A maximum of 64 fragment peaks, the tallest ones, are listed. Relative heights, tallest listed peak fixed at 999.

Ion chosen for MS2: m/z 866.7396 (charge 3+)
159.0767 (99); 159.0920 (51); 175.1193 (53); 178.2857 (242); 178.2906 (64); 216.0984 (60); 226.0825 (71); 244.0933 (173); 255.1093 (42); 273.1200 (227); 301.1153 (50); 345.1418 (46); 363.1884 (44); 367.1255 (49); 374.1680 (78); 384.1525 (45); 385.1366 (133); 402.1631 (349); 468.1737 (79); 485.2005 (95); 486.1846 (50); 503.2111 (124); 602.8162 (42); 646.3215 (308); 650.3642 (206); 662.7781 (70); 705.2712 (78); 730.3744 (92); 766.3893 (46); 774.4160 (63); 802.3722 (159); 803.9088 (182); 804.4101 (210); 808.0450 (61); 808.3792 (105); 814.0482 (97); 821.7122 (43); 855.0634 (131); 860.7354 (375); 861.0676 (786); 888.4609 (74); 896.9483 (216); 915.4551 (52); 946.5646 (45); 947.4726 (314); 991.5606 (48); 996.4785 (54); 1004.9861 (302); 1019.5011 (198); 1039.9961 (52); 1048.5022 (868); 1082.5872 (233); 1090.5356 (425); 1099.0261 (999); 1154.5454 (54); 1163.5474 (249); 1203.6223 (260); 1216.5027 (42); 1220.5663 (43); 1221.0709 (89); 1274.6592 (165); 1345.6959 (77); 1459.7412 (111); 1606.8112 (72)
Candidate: TGNETSDTWFNAAIAMNKPWSEK
Certainty: 0.99
PTMs: none; Molecular formula: C114H168N30O38S; Mass error: +4.4 ppm; Share of listed intensity explained: 83%; Cleavages seen: 18 of 22; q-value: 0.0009; Species: Escherichia coli; Neutral mass: 2597.197 Da
Marked peaks: b2 (159.0767); imm(W) (159.0920); int NE-CO (216.0984); int NE-H2O (226.0825); int NE (244.0933); b3-H2O (255.1093); b3 (273.1200); int GNE (301.1153); int NET (345.1418); y3 (363.1884); a4 (374.1680); b4-H2O (384.1525); b4-NH3 (385.1366); b4 (402.1631); b5-H2O (485.2005); b5-NH3 (486.1846); b5 (503.2111); y5 (646.3215); b7 (705.2712); y13^2 (730.3744); y6 (774.4160); y14^2 (803.9088); y14^2 isotope (804.4101); y21^3 (814.0482); parent-H2O^3 (860.7354); parent-NH3^3 (861.0676); y7 (888.4609); y15^2 (896.9483); y16^2 (947.4726); y17-NH3^2 (996.4785); y17^2 (1004.9861); y8 (1019.5011); y18-NH3^2 (1039.9961); y18^2 (1048.5022); y9 (1090.5356); y19^2 (1099.0261); y20-H2O^2 (1154.5454); y20^2 (1163.5474); y10 (1203.6223); y21^2 (1220.5663); y21^2 isotope (1221.0709); y11 (1274.6592); y12 (1345.6959); y13 (1459.7412); y14 (1606.8112)

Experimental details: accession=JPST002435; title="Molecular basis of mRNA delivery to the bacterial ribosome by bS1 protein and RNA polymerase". The sample was prepared from Escherichia coli. Recorded for this sample: fraction: peptide SEC fraction 10. Proteins were cut into peptides with trypsin. Acquisition details: instrument Orbitrap Fusion Lumos, fragmentation HCD.